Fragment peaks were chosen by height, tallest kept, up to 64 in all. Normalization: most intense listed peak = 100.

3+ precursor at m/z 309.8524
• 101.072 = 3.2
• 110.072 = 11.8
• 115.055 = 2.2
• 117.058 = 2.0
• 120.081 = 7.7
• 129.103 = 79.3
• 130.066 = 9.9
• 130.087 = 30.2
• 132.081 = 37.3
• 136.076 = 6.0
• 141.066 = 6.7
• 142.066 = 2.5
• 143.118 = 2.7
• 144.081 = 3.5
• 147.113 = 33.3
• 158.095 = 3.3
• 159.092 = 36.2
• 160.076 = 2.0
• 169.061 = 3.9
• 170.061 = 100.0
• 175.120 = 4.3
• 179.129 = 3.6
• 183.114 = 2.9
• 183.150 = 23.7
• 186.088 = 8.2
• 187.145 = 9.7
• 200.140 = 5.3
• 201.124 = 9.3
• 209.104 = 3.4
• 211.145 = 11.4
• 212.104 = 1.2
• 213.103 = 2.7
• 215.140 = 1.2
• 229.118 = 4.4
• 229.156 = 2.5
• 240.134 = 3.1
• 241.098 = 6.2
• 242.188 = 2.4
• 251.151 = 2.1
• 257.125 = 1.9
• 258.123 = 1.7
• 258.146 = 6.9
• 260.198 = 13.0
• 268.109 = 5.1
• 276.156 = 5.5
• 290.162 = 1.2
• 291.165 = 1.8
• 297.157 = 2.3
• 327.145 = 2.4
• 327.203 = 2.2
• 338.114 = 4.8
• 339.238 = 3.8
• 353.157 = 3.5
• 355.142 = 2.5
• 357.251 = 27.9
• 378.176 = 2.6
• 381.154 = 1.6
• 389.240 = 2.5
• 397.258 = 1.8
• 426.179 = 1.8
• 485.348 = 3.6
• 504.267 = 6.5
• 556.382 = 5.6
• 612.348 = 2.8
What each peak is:
| m/z | ion |
|---|---|
| 147.113 | y1 |
| 260.198 | y2 |
| 357.251 | y3 |
| 179.129 | y3 2+ |
| 485.348 | y4 |
| 556.382 | y5 |
| 258.123 | b2 |
| 129.103 | y1-H2O |
| 130.087 | y1-NH3 |
| 242.188 | y2-H2O |
| 339.238 | y3-H2O |
| 327.203 | y6-NH3 2+ |
| 355.142 | b3-NH3 |
| 426.179 | b4-NH3 |
| 257.125 | int(ANA) |
| 159.092 | immonium W |
Proposed sequence: WANAKPLK
Match probability: 0.99
PTMs: none | Formula: C44H70N12O10 | Theoretical neutral mass: 926.5338 Da | Share of listed intensity explained: 41% | Bonds covered: 6 of 7 | Taxon: Neurospora crassa | Observed mass: 926.535 Da

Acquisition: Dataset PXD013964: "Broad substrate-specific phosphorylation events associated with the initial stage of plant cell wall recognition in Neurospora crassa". Species sampled: Neurospora crassa. Recorded for this sample: strain: FGSC 2489; genotype: wild type; medium: Vogel's salts, pre-grown on 2% sucrose; treatment: D-xylose; dose: 2 mM; time: 2 minute. The protease used was trypsin. These spectra were measured on Q Exactive.